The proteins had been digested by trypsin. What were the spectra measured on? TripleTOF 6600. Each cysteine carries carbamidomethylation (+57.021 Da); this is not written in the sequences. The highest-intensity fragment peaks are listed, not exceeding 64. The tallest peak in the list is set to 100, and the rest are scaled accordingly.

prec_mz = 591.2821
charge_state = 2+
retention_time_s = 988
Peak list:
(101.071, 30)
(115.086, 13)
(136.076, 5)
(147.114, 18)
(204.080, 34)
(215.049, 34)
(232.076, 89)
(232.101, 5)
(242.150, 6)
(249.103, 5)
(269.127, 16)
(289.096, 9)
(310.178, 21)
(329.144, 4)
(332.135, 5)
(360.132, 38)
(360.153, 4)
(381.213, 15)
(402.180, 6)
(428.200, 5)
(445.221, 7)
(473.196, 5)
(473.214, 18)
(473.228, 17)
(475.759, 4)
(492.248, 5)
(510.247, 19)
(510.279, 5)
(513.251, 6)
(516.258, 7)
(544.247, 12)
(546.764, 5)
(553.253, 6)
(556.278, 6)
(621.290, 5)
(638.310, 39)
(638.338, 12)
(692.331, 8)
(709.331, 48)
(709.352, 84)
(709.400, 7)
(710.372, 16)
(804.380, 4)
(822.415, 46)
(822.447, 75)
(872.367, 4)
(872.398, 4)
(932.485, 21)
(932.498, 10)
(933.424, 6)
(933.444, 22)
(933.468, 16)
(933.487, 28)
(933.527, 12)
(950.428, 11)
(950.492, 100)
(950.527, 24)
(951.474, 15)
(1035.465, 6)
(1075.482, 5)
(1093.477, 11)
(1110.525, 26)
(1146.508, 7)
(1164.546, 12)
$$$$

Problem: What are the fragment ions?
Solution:
101.07: immonium Q
136.08: immonium Y
147.11: y1
204.08: a2
232.08: b2
242.15: int. QL
289.10: int. CQ
310.18: y2
329.14: int. AQE
332.14: a3
360.13: b3
381.21: y3
402.18: int. CQL
445.22: a4
473.21: b4
475.76: y8(2+)
492.25: y4-H2O
510.25: y4
516.26: a5
544.25: b5
546.76: y9-H2O(2+)
621.29: y5-NH3
638.31: y5
692.33: y6-NH3
709.35: y6
822.45: y7
872.40: b8
932.49: y8-H2O
933.47: y8-NH3
950.49: y8
1035.47: b9
1093.48: y9-NH3
1110.53: y9

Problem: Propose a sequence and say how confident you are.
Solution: ACQLAQEAYK (prob. 99%)